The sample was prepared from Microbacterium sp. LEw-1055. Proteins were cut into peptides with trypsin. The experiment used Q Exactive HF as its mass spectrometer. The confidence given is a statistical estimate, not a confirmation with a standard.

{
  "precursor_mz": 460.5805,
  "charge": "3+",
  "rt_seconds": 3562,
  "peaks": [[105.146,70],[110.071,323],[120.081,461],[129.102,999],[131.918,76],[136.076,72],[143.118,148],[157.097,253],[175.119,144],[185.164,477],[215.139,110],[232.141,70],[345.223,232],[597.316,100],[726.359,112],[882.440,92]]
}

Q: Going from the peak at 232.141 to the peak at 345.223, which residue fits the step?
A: The spacing of 113.082 matches leucine or isoleucine (L/I), whose residue mass is 113.084.

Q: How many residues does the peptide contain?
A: 13 residues long.

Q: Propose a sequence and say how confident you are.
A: GVVIEGVEHDLGR, 99%

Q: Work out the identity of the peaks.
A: imm H at 110.071, a2 at 129.102, b2 at 157.097, y1 at 175.119, y2 at 232.141, y3 at 345.223, y5 at 597.316, y6 at 726.359, y8 at 882.440